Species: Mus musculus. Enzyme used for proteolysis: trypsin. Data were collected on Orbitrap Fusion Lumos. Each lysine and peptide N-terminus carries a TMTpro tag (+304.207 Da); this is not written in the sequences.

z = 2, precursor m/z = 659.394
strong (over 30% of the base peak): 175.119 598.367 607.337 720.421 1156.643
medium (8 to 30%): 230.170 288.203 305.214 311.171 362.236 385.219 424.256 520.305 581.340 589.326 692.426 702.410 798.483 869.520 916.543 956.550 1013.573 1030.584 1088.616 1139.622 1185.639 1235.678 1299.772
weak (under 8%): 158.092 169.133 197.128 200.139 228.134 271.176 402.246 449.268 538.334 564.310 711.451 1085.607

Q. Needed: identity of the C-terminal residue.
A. Arginine, i.e. R.

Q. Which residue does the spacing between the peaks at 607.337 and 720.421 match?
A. The spacing of 113.084 matches leucine or isoleucine (L/I), whose residue mass is 113.084.

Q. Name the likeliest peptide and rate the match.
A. GSASIPVNLR - high

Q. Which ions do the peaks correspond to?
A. y1-NH3 at 158.092, int. PV-CO at 169.133, y1 at 175.119, int. PV at 197.128, int. NL-CO at 200.139, int. NL at 228.134, y2-NH3 at 271.176, y2 at 288.203, intact tag at 305.214, int. PVN at 311.171, b1 at 362.236, y3-NH3 at 385.219, y3 at 402.246, int. IPVN at 424.256, b2 at 449.268, b3 at 520.305, y5-NH3 at 581.340, b4-H2O at 589.326, y5 at 598.367, b4 at 607.337, a5 at 692.426, b5-H2O at 702.410, y6 at 711.451, b5 at 720.421, y7 at 798.483, y8 at 869.520, b7 at 916.543, y9 at 956.550, b8 at 1030.584